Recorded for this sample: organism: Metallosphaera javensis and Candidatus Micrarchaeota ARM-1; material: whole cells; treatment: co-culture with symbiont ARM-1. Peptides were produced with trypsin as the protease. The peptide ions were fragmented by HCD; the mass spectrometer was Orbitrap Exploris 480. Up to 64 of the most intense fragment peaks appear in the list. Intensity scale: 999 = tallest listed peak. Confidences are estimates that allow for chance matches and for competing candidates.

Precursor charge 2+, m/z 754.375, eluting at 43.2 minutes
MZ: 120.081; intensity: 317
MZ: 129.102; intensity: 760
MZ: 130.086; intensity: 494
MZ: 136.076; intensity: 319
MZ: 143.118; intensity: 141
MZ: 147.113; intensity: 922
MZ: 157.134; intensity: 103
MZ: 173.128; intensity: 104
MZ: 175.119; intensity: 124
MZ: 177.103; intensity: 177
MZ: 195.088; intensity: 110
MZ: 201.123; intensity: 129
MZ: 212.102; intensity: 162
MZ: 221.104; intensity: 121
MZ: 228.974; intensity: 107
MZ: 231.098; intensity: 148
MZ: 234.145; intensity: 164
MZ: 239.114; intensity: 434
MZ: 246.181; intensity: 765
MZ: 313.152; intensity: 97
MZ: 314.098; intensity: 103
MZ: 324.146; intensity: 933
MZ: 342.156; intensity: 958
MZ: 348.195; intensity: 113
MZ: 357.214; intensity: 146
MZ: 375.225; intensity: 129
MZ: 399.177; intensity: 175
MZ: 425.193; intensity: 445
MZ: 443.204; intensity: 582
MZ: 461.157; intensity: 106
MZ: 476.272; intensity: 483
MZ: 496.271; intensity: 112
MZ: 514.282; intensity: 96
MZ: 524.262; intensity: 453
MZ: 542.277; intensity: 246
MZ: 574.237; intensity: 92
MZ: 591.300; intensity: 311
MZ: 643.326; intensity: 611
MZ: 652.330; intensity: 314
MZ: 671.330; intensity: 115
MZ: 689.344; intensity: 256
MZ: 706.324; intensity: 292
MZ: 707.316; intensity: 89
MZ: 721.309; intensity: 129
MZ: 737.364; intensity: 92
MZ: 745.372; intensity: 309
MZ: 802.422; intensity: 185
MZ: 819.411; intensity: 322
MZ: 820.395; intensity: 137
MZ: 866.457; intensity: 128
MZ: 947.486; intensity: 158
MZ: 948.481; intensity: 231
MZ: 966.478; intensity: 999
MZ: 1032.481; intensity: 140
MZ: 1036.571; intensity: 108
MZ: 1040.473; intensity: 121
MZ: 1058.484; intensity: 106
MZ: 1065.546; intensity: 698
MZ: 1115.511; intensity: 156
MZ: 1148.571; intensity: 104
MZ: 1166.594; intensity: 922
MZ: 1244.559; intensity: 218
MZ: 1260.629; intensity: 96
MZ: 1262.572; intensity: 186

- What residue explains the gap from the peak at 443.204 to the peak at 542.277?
  The separation is 99.073, consistent with valine (V) at residue mass 99.068.

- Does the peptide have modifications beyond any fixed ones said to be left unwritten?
  No, there is none to report.

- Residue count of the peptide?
  Residue count: 13.

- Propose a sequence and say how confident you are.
  GFHTVFIDDTEVK
Confidence: high, 99%

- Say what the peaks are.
  120.081 -> immonium F; 129.102 -> y1-18; 130.086 -> y1-17; 147.113 -> y1; 173.128 -> internal TV-28; 177.103 -> a2; 201.123 -> internal TV; 221.104 -> internal HT-18; 231.098 -> internal TE; 239.114 -> internal HT; 246.181 -> y2; 324.146 -> b3-18; 342.156 -> b3; 348.195 -> internal TVF; 357.214 -> y3-18; 375.225 -> y3; 425.193 -> b4-18; 443.204 -> b4; 476.272 -> y4; 524.262 -> b5-18; 542.277 -> b5; 591.300 -> y5; 643.326 -> y11-18^2+; 652.330 -> y11^2+; 671.330 -> b6-18; 689.344 -> b6; 706.324 -> y6; 745.372 -> precursor-18^2+; 802.422 -> b7; 819.411 -> y7; 966.478 -> y8; 1032.481 -> b9; 1065.546 -> y9; 1115.511 -> b10-18; 1166.594 -> y10; 1244.559 -> b11-18; 1262.572 -> b11

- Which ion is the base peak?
  At m/z 966.478 the ion is y8, which denotes the last 8 residues (FIDDTEVK), charge 1+.